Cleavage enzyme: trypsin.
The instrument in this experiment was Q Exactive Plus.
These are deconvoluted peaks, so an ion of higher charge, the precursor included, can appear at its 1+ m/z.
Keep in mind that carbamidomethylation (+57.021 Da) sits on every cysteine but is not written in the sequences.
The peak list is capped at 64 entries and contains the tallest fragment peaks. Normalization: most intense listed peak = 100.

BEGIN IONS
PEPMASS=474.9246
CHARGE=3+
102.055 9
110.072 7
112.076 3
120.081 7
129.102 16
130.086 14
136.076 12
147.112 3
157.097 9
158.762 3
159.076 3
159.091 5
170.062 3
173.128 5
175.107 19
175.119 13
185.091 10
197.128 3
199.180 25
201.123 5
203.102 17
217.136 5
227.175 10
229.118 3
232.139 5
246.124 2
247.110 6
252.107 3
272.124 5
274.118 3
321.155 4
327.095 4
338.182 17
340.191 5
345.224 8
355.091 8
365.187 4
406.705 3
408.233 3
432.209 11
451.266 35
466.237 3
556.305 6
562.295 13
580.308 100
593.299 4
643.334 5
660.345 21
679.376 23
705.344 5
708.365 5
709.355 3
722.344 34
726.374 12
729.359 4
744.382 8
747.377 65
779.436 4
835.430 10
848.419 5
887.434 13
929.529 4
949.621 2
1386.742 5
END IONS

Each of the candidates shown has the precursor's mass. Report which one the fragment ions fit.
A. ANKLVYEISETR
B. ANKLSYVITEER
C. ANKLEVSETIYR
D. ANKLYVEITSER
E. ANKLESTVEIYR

Pick E, ANKLESTVEIYR.

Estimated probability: 0.99
Peak assignments: 175.12: y(1), 338.18: y(2), 451.27: y(3), 580.31: y(4), 679.38: y(5), 340.19: y(5)²⁺, 556.31: b(5), 643.33: b(6), 744.38: b(7), 321.16: y(2)-NH3, 562.30: y(4)-H2O, 726.37: b(7)-H2O, 102.06: imm. E, 136.08: imm. Y